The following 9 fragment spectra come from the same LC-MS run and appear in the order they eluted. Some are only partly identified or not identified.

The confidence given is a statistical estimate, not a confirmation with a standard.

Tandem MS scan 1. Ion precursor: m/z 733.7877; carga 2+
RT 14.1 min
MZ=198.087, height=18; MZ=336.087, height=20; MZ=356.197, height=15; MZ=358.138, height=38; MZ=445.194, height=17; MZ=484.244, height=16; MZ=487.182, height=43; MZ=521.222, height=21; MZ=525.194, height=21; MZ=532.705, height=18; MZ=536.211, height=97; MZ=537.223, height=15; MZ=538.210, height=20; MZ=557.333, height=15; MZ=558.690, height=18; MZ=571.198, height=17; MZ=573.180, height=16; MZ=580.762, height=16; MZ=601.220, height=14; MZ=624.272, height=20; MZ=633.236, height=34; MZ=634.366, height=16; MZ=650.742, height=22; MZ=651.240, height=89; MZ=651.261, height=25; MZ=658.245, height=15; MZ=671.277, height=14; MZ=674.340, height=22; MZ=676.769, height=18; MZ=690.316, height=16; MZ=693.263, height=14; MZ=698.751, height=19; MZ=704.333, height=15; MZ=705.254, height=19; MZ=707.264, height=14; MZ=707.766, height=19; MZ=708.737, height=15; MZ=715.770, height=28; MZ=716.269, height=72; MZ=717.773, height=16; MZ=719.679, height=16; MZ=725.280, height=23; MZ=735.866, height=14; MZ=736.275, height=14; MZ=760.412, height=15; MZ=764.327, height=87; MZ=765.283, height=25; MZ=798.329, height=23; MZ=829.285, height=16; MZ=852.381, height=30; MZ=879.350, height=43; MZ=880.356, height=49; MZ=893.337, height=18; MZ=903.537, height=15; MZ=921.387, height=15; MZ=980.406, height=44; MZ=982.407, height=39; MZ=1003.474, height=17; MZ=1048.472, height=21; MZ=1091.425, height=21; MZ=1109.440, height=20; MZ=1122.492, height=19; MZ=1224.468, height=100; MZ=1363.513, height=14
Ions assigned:
  536.211 y(5)
  651.240 y(6)
  764.327 y(7)
  879.350 y(8)
  980.406 y(9)
  1109.440 y(10)
  1224.468 y(11)
  676.769 y(12)++
  358.138 b(3)
  487.182 b(4)
  633.236 y(6)-H2O
  1091.425 y(10)-H2O
  571.198 b(5)-NH3
  798.329 b(7)-H2O
  725.280 precursor-NH3++
  445.194 internal TDID
  880.356 y(8) isotope
Leading candidate: NQDETDIDC[+57.0215]GGS[+27.9949]K
Assignment confidence: 85%
Next best: other - 15%
Mass error: -1.3 ppm
Cleavages seen: 8 of 12
Neutral mass: 1465.561 Da

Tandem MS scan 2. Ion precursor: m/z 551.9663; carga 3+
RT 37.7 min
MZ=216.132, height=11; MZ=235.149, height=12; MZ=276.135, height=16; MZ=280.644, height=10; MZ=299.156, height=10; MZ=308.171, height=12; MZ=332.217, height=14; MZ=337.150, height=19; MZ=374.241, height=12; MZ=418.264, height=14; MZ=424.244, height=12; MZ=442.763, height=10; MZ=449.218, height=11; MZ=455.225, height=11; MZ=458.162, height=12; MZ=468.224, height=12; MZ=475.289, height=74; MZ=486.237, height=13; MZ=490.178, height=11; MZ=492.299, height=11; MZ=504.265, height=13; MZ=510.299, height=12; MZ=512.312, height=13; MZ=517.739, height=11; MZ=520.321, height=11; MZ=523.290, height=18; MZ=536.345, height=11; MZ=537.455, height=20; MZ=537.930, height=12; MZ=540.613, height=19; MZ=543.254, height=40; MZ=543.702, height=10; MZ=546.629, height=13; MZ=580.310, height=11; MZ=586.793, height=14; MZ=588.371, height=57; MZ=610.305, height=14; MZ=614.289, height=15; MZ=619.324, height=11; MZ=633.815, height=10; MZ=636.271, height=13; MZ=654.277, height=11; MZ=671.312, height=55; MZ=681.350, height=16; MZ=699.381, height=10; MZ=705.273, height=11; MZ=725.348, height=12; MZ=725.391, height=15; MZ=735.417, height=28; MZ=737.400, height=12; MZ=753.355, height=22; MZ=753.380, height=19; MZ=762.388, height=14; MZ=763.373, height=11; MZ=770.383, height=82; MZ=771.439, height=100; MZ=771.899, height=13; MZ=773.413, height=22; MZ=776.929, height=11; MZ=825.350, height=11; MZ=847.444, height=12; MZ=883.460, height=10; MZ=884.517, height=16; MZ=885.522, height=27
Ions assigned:
  418.264 y(4)
  475.289 y(5)
  588.371 y(6)
  771.439 y(8)
  884.517 y(9)
  442.763 y(9)++
  492.299 y(10)++
  543.254 b(5)
  671.312 b(6)
  770.383 b(7)
  883.460 b(8)
  216.132 y(2)-H2O
  654.277 b(6)-NH3
  753.355 b(7)-NH3
  610.305 b(12)-NH3++
Leading candidate: GQNKDQVINS[-18.0106]IGALSK
Assignment confidence: 20%
Next best: GQNKDQVLNS[-18.0106]IGALSK - 20%; other - 60%
Neutral mass: 1652.877 Da

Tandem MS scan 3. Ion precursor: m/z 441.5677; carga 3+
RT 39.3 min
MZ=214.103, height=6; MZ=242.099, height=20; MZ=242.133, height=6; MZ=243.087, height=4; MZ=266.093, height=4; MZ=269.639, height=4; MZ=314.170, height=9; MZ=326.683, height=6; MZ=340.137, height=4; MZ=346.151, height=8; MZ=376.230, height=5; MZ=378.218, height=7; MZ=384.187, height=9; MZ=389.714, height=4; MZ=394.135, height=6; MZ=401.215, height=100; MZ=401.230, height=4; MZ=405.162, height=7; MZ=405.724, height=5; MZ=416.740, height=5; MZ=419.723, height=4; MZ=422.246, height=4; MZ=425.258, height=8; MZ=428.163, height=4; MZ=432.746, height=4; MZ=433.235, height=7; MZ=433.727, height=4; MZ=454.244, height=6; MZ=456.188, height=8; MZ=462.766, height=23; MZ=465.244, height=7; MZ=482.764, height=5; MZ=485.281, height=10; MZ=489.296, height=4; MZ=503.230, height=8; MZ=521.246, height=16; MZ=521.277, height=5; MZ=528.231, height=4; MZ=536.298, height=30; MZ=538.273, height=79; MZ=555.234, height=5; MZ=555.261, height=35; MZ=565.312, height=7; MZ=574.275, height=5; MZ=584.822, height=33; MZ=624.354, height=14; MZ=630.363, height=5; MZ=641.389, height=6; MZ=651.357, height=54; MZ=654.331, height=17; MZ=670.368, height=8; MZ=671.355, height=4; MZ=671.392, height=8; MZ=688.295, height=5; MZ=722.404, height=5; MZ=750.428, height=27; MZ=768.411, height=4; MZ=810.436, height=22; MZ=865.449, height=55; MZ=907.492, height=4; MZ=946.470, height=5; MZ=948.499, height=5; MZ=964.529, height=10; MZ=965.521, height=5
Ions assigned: no assignments
Leading candidate: unassigned
Neutral mass: 1321.681 Da

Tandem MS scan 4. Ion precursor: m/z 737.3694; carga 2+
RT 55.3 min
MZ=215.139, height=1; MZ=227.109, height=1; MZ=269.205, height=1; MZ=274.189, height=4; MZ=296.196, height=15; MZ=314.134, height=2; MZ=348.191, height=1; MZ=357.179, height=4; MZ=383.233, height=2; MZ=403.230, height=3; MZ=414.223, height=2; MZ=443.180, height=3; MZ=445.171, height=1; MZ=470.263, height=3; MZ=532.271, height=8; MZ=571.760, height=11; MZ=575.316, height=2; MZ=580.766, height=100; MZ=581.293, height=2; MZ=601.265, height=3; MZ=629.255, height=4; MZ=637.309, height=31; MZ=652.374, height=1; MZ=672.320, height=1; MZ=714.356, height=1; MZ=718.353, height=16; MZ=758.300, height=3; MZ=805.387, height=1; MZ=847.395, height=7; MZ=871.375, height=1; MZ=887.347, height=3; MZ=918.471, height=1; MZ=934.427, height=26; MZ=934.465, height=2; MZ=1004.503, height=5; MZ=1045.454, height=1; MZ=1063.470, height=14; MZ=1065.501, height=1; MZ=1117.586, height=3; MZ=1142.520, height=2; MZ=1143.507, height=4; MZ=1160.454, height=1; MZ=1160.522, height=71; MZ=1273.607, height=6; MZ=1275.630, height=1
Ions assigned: no assignments
Leading candidate: no confident match
Neutral mass: 1472.724 Da

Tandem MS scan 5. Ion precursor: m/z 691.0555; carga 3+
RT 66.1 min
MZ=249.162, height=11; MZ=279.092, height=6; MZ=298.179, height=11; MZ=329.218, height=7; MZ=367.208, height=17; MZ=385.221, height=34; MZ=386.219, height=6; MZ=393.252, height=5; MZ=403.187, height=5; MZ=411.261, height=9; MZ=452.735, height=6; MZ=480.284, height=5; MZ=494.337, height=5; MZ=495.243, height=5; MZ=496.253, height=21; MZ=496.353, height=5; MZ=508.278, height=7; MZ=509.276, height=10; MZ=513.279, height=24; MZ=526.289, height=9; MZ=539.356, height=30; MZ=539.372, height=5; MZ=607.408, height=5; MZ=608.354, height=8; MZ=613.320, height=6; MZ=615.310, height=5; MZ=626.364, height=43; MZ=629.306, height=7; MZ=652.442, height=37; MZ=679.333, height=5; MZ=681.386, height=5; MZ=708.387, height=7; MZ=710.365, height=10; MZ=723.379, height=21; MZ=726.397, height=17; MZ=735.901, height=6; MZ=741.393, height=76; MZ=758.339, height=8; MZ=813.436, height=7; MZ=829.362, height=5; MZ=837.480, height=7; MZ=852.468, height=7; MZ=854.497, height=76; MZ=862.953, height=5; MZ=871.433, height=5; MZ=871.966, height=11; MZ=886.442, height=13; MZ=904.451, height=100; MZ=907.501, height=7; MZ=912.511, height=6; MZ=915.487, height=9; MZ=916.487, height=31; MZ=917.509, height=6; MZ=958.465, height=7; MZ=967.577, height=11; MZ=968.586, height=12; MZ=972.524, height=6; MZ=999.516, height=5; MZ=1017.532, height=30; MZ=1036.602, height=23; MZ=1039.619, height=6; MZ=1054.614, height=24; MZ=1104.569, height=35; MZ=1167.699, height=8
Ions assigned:
  385.221 y(3)
  513.279 y(4)
  626.364 y(5)
  741.393 y(6)
  904.451 y(7)
  452.735 y(7)++
  1017.532 y(8)
  509.276 y(8)++
  1104.569 y(9)
  710.365 y(12)++
  871.966 y(15)++
  915.487 y(16)++
  329.218 b(3)
  539.356 b(5)
  652.442 b(6)
  854.497 b(8)
  967.577 b(9)
  1054.614 b(10)
  1167.699 b(11)
  912.511 b(16)++
  367.208 y(3)-H2O
  496.253 y(4)-NH3
  608.354 y(5)-H2O
  723.379 y(6)-H2O
  886.442 y(7)-H2O
  999.516 y(8)-H2O
  862.953 y(15)-H2O++
  837.480 b(8)-NH3
  1036.602 b(10)-H2O
  298.179 internal LSP
  411.261 internal LSPL
  526.289 internal PLISD
  968.586 b(9) isotope
Leading candidate: KLSPLISDLSLYDIQHTK
Assignment confidence: 99%
Mass error: +4.1 ppm
Cleavages seen: 13 of 17
Neutral mass: 2070.145 Da

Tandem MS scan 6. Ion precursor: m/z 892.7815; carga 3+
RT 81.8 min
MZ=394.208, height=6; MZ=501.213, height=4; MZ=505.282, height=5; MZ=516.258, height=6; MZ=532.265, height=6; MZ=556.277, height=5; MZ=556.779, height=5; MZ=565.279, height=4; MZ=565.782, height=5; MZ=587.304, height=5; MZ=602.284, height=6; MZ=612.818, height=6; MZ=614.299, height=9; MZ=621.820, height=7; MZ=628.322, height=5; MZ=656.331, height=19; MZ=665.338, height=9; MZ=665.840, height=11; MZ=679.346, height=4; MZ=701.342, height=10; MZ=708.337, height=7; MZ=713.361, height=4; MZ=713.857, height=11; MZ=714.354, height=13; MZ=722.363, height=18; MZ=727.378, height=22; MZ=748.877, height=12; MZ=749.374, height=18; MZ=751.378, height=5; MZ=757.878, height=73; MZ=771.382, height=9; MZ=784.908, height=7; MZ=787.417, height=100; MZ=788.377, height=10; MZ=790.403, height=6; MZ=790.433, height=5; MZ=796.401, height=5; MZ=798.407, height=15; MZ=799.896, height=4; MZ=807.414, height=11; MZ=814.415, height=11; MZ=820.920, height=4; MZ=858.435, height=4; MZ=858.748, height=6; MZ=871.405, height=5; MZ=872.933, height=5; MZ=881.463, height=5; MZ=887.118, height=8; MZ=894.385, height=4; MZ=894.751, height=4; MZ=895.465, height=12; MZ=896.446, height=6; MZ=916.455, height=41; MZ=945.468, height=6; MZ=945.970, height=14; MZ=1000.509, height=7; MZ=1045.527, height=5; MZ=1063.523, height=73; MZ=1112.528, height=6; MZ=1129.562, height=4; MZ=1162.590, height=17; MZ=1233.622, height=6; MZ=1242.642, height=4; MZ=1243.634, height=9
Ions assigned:
  505.282 y(4)
  787.417 y(7)
  394.208 y(7)++
  916.455 y(8)
  1063.523 y(9)
  532.265 y(9)++
  1162.590 y(10)
  1233.622 y(11)
  501.213 b(4)
  614.299 b(5)
  727.378 b(6)
  814.415 b(7)
  1000.509 b(9)
  1129.562 b(10)
  565.279 b(10)++
  1242.642 b(11)
  621.820 b(11)++
  665.338 b(12)++
  722.363 b(13)++
  757.878 b(14)++
  807.414 b(15)++
  945.468 b(17)++
  1045.527 y(9)-H2O
  665.840 y(12)-NH3++
  796.401 b(7)-H2O
  895.465 b(8)-H2O
  556.277 b(10)-H2O++
  612.818 b(11)-H2O++
  656.331 b(12)-H2O++
  713.361 b(13)-H2O++
  713.857 b(13)-NH3++
  748.877 b(14)-H2O++
  749.374 b(14)-NH3++
  798.407 b(15)-H2O++
  887.118 precursor-NH3+++
  556.779 b(10)-H2O++ isotope
  565.782 b(10)++ isotope
  714.354 b(13)-NH3++ isotope
  945.970 b(17)++ isotope
Leading candidate: AYHELLSVSEISNAVFEPANQMVK
Assignment confidence: 75%
Next best: other - 25%
Neutral mass: 2675.323 Da

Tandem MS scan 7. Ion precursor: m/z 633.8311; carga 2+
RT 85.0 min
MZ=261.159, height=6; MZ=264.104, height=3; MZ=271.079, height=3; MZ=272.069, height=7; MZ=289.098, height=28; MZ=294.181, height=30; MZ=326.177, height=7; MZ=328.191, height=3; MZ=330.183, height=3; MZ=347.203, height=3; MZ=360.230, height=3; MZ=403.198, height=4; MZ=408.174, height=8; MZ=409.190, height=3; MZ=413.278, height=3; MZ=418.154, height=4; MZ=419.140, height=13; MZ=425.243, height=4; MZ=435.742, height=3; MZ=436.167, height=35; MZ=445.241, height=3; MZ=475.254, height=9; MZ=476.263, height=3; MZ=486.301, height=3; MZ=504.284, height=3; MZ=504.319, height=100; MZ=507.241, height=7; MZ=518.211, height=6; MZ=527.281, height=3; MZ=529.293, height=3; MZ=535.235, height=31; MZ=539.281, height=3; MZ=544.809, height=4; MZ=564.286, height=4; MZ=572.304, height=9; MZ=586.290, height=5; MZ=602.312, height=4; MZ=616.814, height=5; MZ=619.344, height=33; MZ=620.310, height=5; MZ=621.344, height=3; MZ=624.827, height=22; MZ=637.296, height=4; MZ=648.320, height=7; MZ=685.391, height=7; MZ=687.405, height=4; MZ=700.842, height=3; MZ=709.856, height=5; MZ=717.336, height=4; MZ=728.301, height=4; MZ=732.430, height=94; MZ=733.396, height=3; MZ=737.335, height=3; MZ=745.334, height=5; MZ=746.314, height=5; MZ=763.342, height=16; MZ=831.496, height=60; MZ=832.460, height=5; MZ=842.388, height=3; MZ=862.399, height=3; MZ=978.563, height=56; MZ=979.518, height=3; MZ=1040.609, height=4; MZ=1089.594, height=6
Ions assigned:
  294.181 y(2)
  504.319 y(4)
  619.344 y(5)
  732.430 y(6)
  831.496 y(7)
  978.563 y(8)
  289.098 b(2)
  436.167 b(3)
  535.235 b(4)
  648.320 b(5)
  763.342 b(6)
  602.312 y(5)-NH3
  1089.594 y(9)-NH3
  544.809 y(9)-H2O++
  272.069 b(2)-NH3
  418.154 b(3)-H2O
  419.140 b(3)-NH3
  518.211 b(4)-NH3
  745.334 b(6)-H2O
  746.314 b(6)-NH3
  842.388 b(7)-H2O
  408.174 a(3)
  507.241 a(4)
  624.827 precursor-H2O++
  261.159 internal IF
  360.230 internal FVL
  425.243 internal VLDP
  475.254 internal FVLD
Leading candidate: C[+57.0215]QFVLDPIFK
Assignment confidence: 99%
Mass error: -0.1 ppm
Cleavages seen: 6 of 9
Neutral mass: 1265.648 Da

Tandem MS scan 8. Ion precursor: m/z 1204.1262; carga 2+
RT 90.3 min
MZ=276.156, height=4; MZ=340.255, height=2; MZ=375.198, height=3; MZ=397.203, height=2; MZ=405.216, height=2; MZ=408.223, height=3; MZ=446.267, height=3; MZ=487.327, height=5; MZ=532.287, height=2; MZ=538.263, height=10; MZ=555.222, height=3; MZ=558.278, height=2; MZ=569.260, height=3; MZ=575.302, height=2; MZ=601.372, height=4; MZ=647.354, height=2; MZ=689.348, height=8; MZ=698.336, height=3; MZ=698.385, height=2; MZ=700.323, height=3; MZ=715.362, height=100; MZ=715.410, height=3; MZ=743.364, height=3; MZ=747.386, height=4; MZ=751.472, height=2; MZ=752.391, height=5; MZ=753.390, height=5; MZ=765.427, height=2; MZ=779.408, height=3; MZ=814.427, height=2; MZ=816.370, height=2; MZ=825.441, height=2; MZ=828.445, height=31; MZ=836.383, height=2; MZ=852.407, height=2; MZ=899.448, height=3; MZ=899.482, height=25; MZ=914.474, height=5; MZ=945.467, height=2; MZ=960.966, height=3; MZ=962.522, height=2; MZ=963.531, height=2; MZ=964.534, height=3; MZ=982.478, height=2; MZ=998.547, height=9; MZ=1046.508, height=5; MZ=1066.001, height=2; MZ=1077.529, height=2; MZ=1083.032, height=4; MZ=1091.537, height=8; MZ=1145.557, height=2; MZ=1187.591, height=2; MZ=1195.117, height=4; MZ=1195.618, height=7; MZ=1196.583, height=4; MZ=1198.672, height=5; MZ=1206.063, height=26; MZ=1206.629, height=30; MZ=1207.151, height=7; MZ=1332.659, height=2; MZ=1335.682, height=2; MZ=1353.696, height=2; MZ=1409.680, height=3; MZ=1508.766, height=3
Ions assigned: no assignments
Leading candidate: none found
Neutral mass: 2406.238 Da

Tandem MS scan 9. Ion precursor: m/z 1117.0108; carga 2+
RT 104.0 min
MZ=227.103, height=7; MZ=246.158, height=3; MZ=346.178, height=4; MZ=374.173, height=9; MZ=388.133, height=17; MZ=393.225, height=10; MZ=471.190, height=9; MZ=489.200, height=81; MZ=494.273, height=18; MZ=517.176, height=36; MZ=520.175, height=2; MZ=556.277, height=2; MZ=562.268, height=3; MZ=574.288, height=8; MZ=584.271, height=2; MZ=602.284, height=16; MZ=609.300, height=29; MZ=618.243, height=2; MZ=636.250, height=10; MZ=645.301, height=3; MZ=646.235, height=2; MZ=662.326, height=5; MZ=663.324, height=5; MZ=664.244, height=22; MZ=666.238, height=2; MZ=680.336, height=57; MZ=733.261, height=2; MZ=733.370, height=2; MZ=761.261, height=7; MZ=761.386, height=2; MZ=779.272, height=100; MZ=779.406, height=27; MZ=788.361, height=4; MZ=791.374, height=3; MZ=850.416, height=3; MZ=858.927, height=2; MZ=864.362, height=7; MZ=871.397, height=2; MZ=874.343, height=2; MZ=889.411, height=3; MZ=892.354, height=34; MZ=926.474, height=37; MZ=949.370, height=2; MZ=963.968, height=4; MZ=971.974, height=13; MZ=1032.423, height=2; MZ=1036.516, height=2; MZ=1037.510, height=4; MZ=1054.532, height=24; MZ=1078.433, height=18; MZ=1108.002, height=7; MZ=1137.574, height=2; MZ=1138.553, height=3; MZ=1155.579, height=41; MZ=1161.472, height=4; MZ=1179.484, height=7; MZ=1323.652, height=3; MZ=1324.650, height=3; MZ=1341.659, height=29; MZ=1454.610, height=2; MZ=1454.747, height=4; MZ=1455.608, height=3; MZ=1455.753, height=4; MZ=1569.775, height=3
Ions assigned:
  246.158 y(2)
  393.225 y(3)
  494.273 y(4)
  609.300 y(5)
  680.336 y(6)
  779.406 y(7)
  926.474 y(8)
  1054.532 y(9)
  1155.579 y(10)
  1341.659 y(11)
  1454.747 y(12)
  1569.775 y(13)
  858.927 y(14)++
  971.974 y(16)++
  388.133 b(3)
  517.176 b(4)
  664.244 b(5)
  779.272 b(6)
  892.354 b(7)
  1078.433 b(8)
  1179.484 b(9)
  1454.610 b(11)
  662.326 y(6)-H2O
  1036.516 y(9)-H2O
  1037.510 y(9)-NH3
  1137.574 y(10)-H2O
  1138.553 y(10)-NH3
  1323.652 y(11)-H2O
  850.416 y(14)-NH3++
  646.235 b(5)-H2O
  761.261 b(6)-H2O
  874.343 b(7)-H2O
  1161.472 b(9)-H2O
  636.250 a(5)
  864.362 a(7)
  1108.002 precursor-H2O++
  227.103 internal PE
  374.173 internal FPE
  489.200 internal PEFD
  562.268 internal FDIW
  602.284 internal PEFDI
  788.361 internal PEFDIW
  1324.650 y(11)-H2O isotope
  1455.608 b(11) isotope
  1455.753 y(12) isotope
Leading candidate: C[+39.9949]FPEFDIWTQFVADTFAR
Assignment confidence: 75%
Next best: other - 25%
Neutral mass: 2232.007 Da

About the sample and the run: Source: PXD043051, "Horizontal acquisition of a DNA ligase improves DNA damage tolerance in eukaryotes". Sample origin: Adineta vaga. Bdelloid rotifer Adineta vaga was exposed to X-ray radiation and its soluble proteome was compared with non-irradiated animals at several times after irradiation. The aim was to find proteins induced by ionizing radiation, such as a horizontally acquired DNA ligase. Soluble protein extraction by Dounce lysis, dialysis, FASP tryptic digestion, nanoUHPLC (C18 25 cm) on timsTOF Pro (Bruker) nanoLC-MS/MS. The sample: material: whole animal soluble protein extract. Digest: trypsin. Instrument for these spectra: timsTOF Pro.